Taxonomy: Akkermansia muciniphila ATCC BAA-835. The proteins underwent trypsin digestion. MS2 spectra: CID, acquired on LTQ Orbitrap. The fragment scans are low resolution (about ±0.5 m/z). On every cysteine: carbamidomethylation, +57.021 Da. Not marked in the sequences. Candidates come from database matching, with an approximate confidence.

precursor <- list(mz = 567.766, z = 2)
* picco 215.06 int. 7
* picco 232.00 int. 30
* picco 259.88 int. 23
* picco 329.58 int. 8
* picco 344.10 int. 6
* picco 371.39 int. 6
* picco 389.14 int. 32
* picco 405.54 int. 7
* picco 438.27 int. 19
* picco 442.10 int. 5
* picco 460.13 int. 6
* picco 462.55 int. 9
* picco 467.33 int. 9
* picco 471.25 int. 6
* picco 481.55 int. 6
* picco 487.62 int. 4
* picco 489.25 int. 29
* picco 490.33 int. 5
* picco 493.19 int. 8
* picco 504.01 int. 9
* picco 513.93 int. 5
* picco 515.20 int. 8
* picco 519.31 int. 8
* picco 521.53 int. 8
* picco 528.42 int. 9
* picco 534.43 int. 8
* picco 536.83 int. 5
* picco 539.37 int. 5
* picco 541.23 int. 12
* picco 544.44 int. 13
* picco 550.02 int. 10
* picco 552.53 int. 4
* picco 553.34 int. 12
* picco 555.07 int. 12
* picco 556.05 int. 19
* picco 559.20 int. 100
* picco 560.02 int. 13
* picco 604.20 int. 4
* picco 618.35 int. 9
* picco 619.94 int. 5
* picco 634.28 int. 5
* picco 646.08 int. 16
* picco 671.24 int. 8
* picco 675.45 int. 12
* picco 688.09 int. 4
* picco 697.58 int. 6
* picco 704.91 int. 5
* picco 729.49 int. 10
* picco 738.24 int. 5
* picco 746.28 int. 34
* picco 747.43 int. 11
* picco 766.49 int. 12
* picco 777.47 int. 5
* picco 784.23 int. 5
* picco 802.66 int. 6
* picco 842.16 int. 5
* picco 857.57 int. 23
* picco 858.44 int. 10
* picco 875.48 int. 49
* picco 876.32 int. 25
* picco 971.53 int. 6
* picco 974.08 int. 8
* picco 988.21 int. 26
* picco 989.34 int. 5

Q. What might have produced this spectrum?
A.
1) CVEAADRGEK | very strong, 99%

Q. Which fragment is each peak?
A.
875.48	y(8)
746.28	y(7)
389.14	b(3)
232.00	a(2)
489.25	y(4)
988.21	b(9)
876.32	y(8)+i
259.88	b(2)
438.27	y(8)^2
646.08	b(6)
675.45	y(6)
747.43	y(7)+i
471.25	y(4)-18
460.13	b(4)
784.23	b(7)-18
989.34	b(9)+i
490.33	y(4)+i
842.16	b(8)-17
442.10	b(4)-18
604.20	y(5)

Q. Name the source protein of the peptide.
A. Pyruvate, phosphate dikinase (Amuc_1974, B2UNS1), residues 438 to 447.

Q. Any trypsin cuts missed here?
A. The missed-cleavage count is 1, with no cut after R7.